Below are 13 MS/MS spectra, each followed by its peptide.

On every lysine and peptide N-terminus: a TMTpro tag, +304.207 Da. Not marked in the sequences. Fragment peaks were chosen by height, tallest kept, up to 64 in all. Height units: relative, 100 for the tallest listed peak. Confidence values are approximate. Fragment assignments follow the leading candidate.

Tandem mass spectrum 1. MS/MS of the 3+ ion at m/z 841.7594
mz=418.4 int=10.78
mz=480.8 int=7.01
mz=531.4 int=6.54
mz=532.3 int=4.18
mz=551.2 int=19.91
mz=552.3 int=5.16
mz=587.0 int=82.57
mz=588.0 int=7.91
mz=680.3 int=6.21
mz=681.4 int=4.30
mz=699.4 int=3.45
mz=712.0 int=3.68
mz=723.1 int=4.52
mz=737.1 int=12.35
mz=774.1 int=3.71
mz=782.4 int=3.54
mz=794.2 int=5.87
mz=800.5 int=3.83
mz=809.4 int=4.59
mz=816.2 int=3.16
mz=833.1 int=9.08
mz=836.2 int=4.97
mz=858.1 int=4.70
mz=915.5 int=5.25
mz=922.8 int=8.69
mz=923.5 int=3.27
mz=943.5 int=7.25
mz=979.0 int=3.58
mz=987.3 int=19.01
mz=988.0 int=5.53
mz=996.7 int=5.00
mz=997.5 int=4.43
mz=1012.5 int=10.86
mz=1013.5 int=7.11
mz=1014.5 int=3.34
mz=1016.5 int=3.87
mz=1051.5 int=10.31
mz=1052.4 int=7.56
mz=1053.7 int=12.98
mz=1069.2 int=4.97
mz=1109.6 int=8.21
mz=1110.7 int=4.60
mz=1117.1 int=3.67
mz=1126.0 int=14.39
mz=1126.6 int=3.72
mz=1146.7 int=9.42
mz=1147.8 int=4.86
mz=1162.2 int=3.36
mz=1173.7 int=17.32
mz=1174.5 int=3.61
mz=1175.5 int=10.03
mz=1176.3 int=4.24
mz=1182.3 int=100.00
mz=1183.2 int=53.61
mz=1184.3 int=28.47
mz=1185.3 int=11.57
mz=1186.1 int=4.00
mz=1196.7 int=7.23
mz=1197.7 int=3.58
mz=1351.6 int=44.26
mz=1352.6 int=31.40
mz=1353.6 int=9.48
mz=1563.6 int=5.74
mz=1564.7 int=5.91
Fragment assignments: b1 at 418.4, b5++ at 480.8, b2 at 531.4, y4 at 551.2, y4 iso1 at 552.3, b7++ at 587.0, y5 at 680.3, b3-H2O at 699.4, b10++ at 737.1, y13++ at 782.4, b11++ at 794.2, y6 at 809.4, b12++ at 858.1, b13++ at 922.8, b5-NH3 at 943.5, b14++ at 987.3, y8 at 1051.5, y8 iso1 at 1052.4, y17++ at 1053.7, b16++ at 1126.0, b17++ at 1175.5, y11 at 1351.6, y11 iso1 at 1352.6, y13 at 1563.6, y13 iso1 at 1564.7
Matches:
* LIWSRPDGNENQEEYNVR (prob. 0.99)
Chemical formula: C103[13C]7H168N30[15N]2O36
Matched intensity: 47%
Neutral mass: 2522.256 Da

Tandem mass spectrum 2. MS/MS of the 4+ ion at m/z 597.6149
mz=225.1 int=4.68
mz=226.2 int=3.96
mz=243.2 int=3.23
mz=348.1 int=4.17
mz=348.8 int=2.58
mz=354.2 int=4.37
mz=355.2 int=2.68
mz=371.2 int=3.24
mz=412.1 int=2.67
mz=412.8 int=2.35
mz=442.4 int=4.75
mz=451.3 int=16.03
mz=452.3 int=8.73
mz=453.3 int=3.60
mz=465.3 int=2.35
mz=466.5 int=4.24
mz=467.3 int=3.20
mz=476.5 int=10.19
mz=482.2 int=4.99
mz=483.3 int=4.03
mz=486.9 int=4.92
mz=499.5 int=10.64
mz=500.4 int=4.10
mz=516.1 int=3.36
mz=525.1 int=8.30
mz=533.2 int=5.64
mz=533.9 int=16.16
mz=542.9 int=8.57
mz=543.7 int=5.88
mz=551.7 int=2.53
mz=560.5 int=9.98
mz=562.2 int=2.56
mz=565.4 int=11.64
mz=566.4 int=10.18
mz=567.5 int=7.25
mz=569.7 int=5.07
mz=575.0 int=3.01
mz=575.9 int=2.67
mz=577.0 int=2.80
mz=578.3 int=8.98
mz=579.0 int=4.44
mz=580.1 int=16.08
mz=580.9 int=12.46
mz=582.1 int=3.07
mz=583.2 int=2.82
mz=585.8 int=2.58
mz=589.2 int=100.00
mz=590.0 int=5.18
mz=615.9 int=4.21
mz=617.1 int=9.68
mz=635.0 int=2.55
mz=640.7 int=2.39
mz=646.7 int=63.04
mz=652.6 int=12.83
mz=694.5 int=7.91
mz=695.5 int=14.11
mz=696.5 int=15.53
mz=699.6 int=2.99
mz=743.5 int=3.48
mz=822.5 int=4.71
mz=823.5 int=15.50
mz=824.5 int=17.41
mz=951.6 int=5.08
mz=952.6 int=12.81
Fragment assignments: y1 at 451.3, y3++ at 499.5, y4++ at 542.9, b8++ at 560.5, y5++ at 578.3, b9++ at 617.1, b10++ at 652.6, y7++ at 699.6
Matches:
* LATDATLELASNKK (prob. 0.90)
Chemical formula: C87[13C]21H186N20[15N]6O32
Matched intensity: 14%
Neutral mass: 2386.430 Da

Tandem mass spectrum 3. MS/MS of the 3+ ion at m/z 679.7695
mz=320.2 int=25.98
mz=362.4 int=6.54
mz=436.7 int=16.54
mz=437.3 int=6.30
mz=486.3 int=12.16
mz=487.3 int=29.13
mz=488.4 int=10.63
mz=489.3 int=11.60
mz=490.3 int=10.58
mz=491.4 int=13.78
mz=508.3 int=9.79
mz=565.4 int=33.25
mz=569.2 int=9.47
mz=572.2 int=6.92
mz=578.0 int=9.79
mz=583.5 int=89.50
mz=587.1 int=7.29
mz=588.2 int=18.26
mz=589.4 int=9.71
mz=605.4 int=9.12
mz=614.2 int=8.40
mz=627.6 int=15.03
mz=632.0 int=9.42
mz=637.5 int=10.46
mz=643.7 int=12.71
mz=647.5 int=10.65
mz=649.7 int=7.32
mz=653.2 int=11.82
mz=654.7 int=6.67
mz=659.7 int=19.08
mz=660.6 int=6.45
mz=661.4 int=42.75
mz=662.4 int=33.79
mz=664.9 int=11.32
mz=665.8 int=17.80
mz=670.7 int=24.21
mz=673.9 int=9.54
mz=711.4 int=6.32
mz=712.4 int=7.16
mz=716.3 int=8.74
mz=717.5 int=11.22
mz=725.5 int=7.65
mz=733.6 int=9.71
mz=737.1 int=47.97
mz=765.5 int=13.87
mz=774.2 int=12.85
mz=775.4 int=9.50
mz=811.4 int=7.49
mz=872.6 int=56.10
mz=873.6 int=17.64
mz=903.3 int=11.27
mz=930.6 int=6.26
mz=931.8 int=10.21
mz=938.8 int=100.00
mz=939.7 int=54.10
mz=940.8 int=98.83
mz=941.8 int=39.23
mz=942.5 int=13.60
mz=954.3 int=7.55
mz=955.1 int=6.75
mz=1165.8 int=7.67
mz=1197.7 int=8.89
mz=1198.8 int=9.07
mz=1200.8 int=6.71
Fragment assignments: y6++ at 436.7, b2 at 491.4, y2 at 508.3, y3 at 565.4, b5++ at 583.5, b6++ at 632.0, y7++ at 653.2, y4-NH3 at 661.4, precursor-H2O+++ at 673.9, y8++ at 717.5, b4 at 733.6, b8++ at 737.1, y9++ at 774.2, y6 at 872.6, y6 iso1 at 873.6, b5 at 1165.8
Matches:
* SVIEKPPIGGK (prob. 0.99)
Chemical formula: C75[13C]21H164N16[15N]6O24
Matched intensity: 33%
Neutral mass: 2036.287 Da

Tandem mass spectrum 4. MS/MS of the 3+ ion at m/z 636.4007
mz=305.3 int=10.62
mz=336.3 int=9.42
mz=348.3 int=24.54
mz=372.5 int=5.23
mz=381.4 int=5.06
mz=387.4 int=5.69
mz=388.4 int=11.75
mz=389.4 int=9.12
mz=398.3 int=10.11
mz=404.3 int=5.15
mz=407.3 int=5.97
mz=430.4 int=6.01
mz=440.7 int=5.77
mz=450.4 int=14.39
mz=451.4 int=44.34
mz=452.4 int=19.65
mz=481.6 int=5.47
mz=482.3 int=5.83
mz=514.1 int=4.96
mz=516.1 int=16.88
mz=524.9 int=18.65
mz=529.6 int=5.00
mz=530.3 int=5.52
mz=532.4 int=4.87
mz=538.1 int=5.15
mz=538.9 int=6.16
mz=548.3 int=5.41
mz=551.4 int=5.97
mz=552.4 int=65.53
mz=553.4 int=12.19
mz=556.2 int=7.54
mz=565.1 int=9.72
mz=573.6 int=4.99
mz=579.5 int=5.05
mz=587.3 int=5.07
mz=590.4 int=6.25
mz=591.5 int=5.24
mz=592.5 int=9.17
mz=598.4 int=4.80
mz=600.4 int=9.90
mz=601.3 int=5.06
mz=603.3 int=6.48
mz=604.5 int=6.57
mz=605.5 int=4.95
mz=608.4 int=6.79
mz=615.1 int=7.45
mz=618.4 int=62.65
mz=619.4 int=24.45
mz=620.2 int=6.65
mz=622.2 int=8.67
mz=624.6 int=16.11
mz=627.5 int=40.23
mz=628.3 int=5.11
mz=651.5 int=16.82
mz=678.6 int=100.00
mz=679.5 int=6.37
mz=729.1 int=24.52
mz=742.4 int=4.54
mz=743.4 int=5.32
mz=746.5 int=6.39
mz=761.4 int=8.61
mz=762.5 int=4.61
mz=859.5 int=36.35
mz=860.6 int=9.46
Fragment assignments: y1 at 451.4, y7++ at 524.9, y2 at 552.4, y2 iso1 at 553.4, b8++ at 565.1, a3 at 604.5, y3 at 651.5, b10++ at 678.6, b11++ at 729.1, b4 at 746.5, y4-H2O at 761.4, b5 at 859.5, b5 iso1 at 860.6
Matches:
* TLLNIPATQVTK (prob. 0.99)
Chemical formula: C74[13C]14H153N17[15N]4O24
Matched intensity: 42%
Neutral mass: 1906.180 Da

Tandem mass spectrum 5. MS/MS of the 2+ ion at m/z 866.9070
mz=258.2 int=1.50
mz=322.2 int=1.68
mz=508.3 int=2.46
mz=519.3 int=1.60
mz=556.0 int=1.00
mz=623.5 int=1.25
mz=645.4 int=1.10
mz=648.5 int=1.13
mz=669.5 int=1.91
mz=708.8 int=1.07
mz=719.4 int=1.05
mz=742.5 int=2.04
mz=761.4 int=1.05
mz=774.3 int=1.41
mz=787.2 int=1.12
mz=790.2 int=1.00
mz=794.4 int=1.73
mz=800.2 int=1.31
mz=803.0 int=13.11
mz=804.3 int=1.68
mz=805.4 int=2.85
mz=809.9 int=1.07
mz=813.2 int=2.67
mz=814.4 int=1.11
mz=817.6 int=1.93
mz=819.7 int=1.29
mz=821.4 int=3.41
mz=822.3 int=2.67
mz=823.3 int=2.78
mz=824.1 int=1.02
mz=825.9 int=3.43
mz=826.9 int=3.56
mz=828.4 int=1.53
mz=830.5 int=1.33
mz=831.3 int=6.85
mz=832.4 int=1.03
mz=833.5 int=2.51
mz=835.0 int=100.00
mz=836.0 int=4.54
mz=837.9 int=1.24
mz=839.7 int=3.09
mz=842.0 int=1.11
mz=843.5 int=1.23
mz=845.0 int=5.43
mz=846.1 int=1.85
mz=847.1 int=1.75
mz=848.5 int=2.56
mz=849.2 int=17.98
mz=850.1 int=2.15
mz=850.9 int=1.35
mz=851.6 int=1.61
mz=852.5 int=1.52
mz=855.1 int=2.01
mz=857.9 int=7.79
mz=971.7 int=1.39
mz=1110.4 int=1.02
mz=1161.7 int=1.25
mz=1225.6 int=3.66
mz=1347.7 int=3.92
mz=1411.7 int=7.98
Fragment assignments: y4 at 508.3, y7-H2O at 833.5, precursor-H2O++ at 857.9, b8 at 1225.6, b10 at 1411.7
Matches:
* TLESM[+15.9949]VEDADM[+15.9949]R (prob. 0.90)
Chemical formula: C63[13C]7H118N16[15N]2O28S2
Matched intensity: 9%
Neutral mass: 1731.799 Da

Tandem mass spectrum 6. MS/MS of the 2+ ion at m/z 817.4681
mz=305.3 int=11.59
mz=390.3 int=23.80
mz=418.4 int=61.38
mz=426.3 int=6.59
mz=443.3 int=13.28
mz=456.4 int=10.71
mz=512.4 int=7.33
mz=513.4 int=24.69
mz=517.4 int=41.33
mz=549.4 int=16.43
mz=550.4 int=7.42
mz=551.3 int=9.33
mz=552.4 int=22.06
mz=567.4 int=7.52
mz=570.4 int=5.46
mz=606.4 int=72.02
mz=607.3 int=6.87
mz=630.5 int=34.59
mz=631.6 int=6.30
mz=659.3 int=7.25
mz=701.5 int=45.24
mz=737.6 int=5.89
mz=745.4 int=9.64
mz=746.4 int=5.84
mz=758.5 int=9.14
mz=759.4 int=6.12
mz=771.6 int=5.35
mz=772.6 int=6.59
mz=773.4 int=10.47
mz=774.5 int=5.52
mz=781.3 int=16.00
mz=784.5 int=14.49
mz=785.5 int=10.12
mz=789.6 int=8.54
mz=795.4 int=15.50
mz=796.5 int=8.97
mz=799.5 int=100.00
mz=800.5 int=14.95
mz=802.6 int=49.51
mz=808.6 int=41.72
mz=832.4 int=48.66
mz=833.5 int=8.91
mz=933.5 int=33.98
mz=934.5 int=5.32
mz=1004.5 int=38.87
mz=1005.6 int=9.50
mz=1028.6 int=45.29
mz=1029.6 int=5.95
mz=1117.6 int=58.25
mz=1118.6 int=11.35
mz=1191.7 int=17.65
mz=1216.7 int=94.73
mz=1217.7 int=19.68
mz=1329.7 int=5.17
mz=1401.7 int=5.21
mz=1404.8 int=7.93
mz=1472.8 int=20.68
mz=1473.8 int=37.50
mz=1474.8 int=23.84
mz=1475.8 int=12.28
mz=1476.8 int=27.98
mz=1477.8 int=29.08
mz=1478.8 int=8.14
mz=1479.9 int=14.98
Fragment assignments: a1 at 390.3, b1 at 418.4, y4-NH3 at 426.3, y4 at 443.3, b2 at 517.4, y5 at 606.4, y5 iso1 at 607.3, b3 at 630.5, b3 iso1 at 631.6, b4 at 701.5, b5-H2O at 784.5, b5 at 802.6, precursor-H2O++ at 808.6, y7 at 832.4, y7 iso1 at 833.5, y8 at 933.5, y8 iso1 at 934.5, y9 at 1004.5, y9 iso1 at 1005.6, b7 at 1028.6, b7 iso1 at 1029.6, y10 at 1117.6, y10 iso1 at 1118.6, b8 at 1191.7, y11 at 1216.7, y11 iso1 at 1217.7
Matches:
* IVLATPEYPNGR (prob. 0.99)
Chemical formula: C68[13C]7H121N17[15N]2O21
Matched intensity: 59%
Neutral mass: 1632.922 Da

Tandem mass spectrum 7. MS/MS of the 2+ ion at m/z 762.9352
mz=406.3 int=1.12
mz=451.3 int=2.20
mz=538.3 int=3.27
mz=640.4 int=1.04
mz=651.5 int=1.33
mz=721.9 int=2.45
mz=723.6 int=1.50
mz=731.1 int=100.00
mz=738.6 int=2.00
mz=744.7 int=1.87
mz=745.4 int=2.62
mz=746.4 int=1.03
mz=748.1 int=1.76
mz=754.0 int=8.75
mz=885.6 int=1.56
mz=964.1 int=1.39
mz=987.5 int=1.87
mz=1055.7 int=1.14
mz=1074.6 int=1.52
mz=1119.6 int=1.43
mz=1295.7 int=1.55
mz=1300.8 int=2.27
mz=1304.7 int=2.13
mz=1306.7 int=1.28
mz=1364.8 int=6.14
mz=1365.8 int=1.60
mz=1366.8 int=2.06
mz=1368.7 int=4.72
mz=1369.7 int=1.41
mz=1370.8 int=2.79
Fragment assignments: b1 at 406.3, y1 at 451.3, y2 at 538.3, y3 at 651.5, precursor-H2O++ at 754.0, b7 at 1074.6
Matches:
* TSM[+15.9949]FSLSK (prob. 0.90)
Chemical formula: C55[13C]14H115N11[15N]4O20S
Matched intensity: 11%
Neutral mass: 1523.856 Da

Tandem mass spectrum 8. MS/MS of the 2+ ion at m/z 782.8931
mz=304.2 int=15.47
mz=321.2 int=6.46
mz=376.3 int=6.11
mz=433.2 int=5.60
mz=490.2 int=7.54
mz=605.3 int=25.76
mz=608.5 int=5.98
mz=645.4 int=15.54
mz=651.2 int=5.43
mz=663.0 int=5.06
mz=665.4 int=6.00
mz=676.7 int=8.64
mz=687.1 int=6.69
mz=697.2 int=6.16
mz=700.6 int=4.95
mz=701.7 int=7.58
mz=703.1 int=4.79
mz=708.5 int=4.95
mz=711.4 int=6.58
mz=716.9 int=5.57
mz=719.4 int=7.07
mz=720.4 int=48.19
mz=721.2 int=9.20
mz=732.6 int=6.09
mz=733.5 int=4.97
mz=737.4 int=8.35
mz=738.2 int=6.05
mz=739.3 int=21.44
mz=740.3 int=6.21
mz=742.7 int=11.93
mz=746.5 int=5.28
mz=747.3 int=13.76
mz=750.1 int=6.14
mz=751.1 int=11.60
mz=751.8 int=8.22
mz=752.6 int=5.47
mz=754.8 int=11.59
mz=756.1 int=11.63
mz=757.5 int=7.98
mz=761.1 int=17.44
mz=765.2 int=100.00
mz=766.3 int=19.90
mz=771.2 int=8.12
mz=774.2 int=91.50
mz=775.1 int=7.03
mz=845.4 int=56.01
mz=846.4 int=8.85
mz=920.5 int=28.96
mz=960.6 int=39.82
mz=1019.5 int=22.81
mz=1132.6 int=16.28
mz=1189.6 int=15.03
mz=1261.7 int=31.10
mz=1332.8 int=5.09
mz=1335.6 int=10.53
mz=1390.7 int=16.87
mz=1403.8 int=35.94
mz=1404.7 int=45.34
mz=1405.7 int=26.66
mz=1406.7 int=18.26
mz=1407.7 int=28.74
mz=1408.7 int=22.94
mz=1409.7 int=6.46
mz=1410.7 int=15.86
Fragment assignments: y2 at 304.2, b1 at 376.3, y3 at 433.2, b2 at 490.2, b3 at 605.3, y5 at 645.4, b4 at 720.4, b4 iso1 at 721.2, y6-NH3 at 757.5, precursor-H2O++ at 774.2, y7 at 845.4, y7 iso1 at 846.4, b6 at 920.5, y8 at 960.6, b7 at 1019.5, b8 at 1132.6, y10 at 1189.6, b9 at 1261.7, b10 at 1390.7
Matches:
* ANDDAEVLEER (prob. 0.99)
Chemical formula: C58[13C]7H106N16[15N]2O26
Matched intensity: 44%
Neutral mass: 1563.772 Da

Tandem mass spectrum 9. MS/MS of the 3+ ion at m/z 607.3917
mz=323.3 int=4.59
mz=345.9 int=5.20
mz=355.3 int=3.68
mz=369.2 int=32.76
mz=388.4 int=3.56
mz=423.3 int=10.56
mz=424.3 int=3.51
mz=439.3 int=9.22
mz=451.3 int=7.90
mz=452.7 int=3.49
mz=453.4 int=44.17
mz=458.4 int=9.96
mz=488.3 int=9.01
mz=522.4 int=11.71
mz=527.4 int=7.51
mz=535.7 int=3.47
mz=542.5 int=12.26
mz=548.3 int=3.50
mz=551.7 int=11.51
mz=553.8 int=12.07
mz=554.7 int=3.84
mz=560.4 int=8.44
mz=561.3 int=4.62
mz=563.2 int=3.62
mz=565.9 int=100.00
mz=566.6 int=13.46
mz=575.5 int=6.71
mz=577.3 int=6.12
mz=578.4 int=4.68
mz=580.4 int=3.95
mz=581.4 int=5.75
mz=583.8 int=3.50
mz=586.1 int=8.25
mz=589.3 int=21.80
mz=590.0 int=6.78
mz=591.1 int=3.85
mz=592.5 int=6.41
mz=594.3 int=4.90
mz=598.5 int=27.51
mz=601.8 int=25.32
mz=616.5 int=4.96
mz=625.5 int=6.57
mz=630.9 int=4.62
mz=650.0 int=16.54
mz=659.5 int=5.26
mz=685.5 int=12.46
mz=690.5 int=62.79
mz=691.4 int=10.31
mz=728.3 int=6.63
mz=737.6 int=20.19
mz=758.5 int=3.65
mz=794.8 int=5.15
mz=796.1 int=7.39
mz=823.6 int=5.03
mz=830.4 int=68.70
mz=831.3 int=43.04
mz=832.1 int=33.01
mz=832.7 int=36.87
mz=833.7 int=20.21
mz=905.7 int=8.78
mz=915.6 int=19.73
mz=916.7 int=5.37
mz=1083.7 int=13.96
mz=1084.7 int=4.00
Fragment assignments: y4++ at 345.9, b1++ at 369.2, y1 at 451.3, b3++ at 453.4, y6++ at 458.4, y2 at 522.4, y8++ at 542.5, b5++ at 565.9, y3-H2O at 575.5, precursor-H2O+++ at 601.8, b7++ at 650.0, b8++ at 685.5, y4 at 690.5, y4 iso1 at 691.4, b1 at 737.6, b3 at 905.7, y6 at 915.6, y6 iso1 at 916.7, y8 at 1083.7, y8 iso1 at 1084.7
Matches:
* KPAPQPAAK (prob. 0.95)
Chemical formula: C65[13C]21H145N15[15N]6O20
Matched intensity: 48%
Neutral mass: 1819.153 Da

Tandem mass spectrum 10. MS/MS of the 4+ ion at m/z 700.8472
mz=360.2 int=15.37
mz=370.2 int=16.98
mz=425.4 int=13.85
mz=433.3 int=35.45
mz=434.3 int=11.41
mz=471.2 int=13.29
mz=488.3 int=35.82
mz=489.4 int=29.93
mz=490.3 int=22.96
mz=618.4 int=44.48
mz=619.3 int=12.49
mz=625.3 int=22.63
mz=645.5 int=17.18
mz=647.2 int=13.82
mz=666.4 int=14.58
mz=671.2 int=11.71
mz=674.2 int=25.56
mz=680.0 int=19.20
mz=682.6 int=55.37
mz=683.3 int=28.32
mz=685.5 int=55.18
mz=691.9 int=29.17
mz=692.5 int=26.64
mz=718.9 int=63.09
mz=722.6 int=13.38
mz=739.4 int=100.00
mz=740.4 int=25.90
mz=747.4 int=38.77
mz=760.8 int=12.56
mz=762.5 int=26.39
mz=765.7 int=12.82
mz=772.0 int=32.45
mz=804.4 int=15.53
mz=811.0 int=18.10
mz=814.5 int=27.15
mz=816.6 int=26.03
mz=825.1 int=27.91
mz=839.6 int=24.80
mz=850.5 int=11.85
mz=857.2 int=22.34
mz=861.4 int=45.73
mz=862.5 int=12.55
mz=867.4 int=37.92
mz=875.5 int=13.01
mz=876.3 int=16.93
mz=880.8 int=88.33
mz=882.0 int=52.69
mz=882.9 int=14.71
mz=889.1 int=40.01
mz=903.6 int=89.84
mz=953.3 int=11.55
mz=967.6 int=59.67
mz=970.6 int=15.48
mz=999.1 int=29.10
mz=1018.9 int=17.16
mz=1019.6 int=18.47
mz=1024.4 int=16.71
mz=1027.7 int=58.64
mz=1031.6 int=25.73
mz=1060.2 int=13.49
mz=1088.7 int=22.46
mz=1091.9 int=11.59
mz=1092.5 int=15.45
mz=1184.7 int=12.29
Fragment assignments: y3 at 360.2, y7++ at 370.2, b1 at 433.3, b1 iso1 at 434.3, y4-NH3 at 471.2, y4 at 488.3, b3 at 618.4, b3 iso1 at 619.3, y5 at 625.3, y13++ at 683.3, y19+++ at 685.5, b10++ at 718.9, y7 at 739.4, y7 iso1 at 740.4, b4 at 747.4, y14++ at 760.8, b19+++ at 772.0, b5 at 804.4, b12++ at 811.0, y15++ at 825.1, b13++ at 839.6, b6 at 861.4, b6 iso1 at 862.5, y8 at 867.4, y16++ at 889.1, b14++ at 903.6, b15++ at 967.6, y17++ at 970.6, y18++ at 999.1, b7 at 1024.4, y19++ at 1027.7, b16++ at 1031.6, b17++ at 1060.2, b18++ at 1088.7, y20++ at 1091.9, y22++ at 1184.7
Matches:
* QGQEGGYQQRPSGQQQGGHQQGR (prob. 0.99)
Chemical formula: C107[13C]7H179N41[15N]2O40
Matched intensity: 63%
Neutral mass: 2799.360 Da

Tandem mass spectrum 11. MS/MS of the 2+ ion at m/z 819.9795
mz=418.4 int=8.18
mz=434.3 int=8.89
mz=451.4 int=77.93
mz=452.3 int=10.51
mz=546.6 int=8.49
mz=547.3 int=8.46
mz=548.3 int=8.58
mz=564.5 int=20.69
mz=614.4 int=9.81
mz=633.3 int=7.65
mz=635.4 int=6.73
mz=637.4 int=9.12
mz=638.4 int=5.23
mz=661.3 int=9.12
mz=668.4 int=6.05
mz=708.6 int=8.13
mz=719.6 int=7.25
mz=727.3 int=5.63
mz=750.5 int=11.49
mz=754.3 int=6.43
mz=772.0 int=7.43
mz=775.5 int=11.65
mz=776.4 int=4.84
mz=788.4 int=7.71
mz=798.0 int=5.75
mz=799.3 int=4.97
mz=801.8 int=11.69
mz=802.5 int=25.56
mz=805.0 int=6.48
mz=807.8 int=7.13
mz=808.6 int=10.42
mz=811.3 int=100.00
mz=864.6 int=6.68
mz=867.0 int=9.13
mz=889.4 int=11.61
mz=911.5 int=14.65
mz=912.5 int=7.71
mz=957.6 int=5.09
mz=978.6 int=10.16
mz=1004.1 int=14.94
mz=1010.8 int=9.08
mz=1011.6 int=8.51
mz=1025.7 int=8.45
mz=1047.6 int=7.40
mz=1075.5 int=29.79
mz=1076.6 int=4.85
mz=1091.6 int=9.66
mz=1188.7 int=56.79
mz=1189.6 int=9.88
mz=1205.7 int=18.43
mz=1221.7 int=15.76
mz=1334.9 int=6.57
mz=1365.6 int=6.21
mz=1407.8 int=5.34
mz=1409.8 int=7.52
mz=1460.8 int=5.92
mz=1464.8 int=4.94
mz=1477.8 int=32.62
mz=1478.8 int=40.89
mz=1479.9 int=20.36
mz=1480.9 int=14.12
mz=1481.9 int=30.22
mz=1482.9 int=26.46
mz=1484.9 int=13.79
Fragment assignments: b1 at 434.3, y1 at 451.4, y1 iso1 at 452.3, y6++ at 546.6, b2 at 548.3, y2 at 564.5, b3 at 661.3, y3 at 750.5, b4 at 775.5, b4 iso1 at 776.4, precursor-H2O++ at 811.3, y4 at 864.6, b5 at 889.4, y5 at 978.6, a6 at 1047.6, b6 at 1075.5, b6 iso1 at 1076.6, y6 at 1091.6, b7 at 1188.7, b7 iso1 at 1189.6, y7 at 1205.7
Matches:
* ENLNNWIK (prob. 0.99)
Chemical formula: C62[13C]14H121N15[15N]4O20
Matched intensity: 47%
Neutral mass: 1637.944 Da

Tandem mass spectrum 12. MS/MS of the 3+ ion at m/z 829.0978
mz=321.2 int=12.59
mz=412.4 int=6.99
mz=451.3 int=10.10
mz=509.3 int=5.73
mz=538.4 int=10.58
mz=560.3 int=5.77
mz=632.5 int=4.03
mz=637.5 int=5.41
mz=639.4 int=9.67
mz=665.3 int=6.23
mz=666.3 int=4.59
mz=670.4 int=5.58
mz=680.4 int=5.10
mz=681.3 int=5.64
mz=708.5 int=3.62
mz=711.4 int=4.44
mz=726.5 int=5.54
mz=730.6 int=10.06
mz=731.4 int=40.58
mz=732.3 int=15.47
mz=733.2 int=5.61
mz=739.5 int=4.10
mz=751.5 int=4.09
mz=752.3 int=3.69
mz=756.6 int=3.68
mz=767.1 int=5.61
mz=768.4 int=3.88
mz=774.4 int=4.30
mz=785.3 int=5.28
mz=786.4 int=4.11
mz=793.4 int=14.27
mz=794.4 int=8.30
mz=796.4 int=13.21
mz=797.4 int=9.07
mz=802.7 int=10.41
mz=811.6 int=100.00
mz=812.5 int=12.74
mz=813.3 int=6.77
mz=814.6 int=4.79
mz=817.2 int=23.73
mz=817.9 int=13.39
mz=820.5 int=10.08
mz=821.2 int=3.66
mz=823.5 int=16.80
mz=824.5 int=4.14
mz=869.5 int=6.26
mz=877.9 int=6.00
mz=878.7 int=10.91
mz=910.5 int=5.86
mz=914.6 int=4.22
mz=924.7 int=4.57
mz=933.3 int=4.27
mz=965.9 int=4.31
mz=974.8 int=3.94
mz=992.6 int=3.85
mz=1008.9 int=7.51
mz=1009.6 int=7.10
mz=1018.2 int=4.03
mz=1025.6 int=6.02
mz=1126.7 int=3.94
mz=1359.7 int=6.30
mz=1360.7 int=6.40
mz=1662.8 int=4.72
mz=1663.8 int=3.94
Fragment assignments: y5++ at 412.4, y1 at 451.3, y2 at 538.4, b3 at 632.5, y3 at 639.4, b10++ at 680.4, y4-H2O at 708.5, y4 at 726.5, b11++ at 730.6, y13-H2O++ at 820.5, y5 at 823.5, y5 iso1 at 824.5, y14++ at 877.9, y6 at 910.5, b17++ at 1018.2, y7 at 1025.6, y8 at 1126.7, b10 at 1359.7, b10 iso1 at 1360.7, b13 at 1662.8, b13 iso1 at 1663.8
Matches:
* VEVVPEDTDATDSPSTSK (prob. 0.99)
Chemical formula: C93[13C]14H175N21[15N]4O41
Matched intensity: 25%
Neutral mass: 2484.272 Da

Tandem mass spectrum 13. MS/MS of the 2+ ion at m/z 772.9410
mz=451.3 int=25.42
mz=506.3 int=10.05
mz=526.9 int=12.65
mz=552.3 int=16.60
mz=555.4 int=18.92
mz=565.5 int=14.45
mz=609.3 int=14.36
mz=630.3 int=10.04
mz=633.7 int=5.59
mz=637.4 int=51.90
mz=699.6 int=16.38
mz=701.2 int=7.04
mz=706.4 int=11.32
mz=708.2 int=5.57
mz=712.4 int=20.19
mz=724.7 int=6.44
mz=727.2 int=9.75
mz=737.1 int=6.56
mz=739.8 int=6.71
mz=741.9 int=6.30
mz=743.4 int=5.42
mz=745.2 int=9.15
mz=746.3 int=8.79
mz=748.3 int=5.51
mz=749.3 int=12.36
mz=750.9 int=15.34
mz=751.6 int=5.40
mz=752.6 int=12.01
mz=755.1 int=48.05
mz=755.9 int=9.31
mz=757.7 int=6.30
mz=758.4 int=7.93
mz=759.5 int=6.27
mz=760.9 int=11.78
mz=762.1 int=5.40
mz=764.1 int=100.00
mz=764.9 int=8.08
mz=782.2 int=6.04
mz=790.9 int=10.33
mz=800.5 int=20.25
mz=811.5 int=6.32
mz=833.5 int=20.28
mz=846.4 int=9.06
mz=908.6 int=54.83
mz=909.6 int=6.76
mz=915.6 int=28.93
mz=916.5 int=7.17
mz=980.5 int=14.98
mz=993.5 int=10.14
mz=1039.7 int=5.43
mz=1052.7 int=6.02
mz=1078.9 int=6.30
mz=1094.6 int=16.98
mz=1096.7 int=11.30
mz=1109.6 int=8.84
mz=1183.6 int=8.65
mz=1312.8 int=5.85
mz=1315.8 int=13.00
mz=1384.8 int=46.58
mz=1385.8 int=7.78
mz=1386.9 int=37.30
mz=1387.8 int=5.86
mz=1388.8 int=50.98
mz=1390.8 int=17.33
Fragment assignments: y1 at 451.3, b3 at 506.3, y2 at 565.5, b4 at 637.4, a5 at 706.4, y3 at 712.4, precursor-H2O++ at 764.1, y4 at 811.5, b6 at 833.5, y5 at 908.6, y5 iso1 at 909.6, b7 at 980.5, y6 at 1039.7, b8 at 1094.6, y7 at 1096.7, y8 at 1183.6
Matches:
* GSGMPVFNK (prob. 0.99)
Chemical formula: C57[13C]14H115N13[15N]4O18S
Matched intensity: 38%
Neutral mass: 1543.867 Da

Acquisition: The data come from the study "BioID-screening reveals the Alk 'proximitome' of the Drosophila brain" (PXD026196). The sample analysed here came from Drosophila melanogaster. The study maps proteins in proximity to the receptor tyrosine kinase Alk in the Drosophila larval brain by in vivo proximity labelling with BirA*, TurboID and miniTurbo fused to endogenous Alk via CRISPR/Cas9 knock-in. Biotinylated proteins were enriched on streptavidin and quantified by multiplexed TMTpro LC-MS/MS against control brains. Recorded for this sample: material: larval brain; extract: streptavidin pull-down of biotinylated proteins. Digest: trypsin. MS instrument: Orbitrap Fusion Lumos | fragmentation: CID. The fragment scans are low resolution (about ±0.5 m/z).